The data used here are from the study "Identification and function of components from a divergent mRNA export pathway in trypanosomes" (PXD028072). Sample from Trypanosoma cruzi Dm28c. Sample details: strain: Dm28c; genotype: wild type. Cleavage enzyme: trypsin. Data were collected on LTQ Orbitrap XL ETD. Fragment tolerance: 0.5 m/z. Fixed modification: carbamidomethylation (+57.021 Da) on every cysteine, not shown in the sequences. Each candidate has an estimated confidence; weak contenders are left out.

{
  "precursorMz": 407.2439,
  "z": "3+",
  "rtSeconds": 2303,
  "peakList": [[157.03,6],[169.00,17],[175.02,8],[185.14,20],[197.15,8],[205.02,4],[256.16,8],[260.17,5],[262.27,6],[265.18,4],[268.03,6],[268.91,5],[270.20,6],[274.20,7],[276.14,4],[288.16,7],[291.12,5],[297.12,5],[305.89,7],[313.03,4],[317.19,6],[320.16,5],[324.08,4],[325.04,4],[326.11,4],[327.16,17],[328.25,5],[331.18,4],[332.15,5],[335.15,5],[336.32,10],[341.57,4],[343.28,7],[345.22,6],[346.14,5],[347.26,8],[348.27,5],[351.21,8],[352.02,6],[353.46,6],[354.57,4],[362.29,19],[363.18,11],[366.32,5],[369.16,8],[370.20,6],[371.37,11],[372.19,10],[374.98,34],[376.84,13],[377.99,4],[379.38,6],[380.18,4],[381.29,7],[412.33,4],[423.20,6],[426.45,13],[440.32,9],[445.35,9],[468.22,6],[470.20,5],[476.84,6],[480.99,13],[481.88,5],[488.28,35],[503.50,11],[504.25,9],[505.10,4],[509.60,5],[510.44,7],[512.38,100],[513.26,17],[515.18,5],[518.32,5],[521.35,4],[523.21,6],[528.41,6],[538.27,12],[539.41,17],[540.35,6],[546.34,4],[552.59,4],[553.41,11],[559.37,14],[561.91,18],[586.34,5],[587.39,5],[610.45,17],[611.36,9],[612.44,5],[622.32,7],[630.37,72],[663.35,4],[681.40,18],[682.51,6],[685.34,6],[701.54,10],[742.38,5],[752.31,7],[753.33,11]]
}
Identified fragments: b2 (197.15), y2 (260.17), b4-H2O (351.21), y12^3+ (374.98), y8^2+ (376.84), y9^2+ (426.45), a5 (440.32), b10^2+ (445.35), b11^2+ (480.99), y11-H2O^2+ (503.50), y11^2+ (512.38), y5 or b6 (539.41), y12^2+ (561.91), y6 or b7 (610.45), y7 or b8 (681.40)
Sequence: PVATVAAAHAALK
Est. probability: 99%
Next best: none
Calculated mass: 1218.7085 Da; Matched intensity: 30%; Cleavages seen: 6 of 12; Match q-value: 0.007; Stretches of unproven order: A3-T4, A6-A10, L12-K13